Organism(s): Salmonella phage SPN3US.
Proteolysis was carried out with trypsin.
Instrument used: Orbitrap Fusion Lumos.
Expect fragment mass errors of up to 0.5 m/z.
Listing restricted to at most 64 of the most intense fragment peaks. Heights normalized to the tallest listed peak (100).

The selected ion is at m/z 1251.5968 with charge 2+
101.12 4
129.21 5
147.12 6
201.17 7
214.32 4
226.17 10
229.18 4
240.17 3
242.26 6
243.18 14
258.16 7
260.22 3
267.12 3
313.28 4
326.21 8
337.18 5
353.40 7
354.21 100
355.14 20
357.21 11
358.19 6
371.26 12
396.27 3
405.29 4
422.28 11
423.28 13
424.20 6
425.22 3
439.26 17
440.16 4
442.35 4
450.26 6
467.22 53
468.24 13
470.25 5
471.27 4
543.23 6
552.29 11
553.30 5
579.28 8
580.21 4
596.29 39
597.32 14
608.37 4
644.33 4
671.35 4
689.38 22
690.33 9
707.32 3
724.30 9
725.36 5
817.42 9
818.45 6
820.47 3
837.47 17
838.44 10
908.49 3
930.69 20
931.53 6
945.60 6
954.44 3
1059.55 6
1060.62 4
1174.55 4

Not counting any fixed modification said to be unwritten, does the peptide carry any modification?
Yes. Modification list: cyclisation to pyroglutamate on the N-terminus.

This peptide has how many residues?
20 amino acid residues.

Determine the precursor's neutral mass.
Using (m/z − 1.00728) × 2, the mass is 2501.179 Da.

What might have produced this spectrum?
[Gln->pyro-Glu]-QNQLEQLAEQYDELKHEFEK (prob. 0.99)

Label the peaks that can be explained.
147.12 → y1
423.28 → y3
552.29 → y4
689.38 → y5
817.42 → y6
930.69 → y7
1059.55 → y8
1174.55 → y9
226.17 → b2
354.21 → b3
467.22 → b4
596.29 → b5
724.30 → b6
837.47 → b7
908.49 → b8
129.21 → y1-H2O
258.16 → y2-H2O
405.29 → y3-H2O
671.35 → y5-H2O
337.18 → b3-NH3
450.26 → b4-NH3
579.28 → b5-NH3
707.32 → b6-NH3
820.47 → b7-NH3
326.21 → a3
439.26 → a4
355.14 → b3 iso1
468.24 → b4 iso1
553.30 → y4 iso1
580.21 → b5-NH3 iso1
597.32 → b5 iso1
690.33 → y5 iso1
725.36 → b6 iso1
818.45 → y6 iso1
838.44 → b7 iso1
931.53 → y7 iso1
1060.62 → y8 iso1

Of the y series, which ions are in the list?
y1, y3, y4, y5, y6, y7, y8 and y9.

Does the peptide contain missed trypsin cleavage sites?
The chain stayed uncut after K15, which makes 1.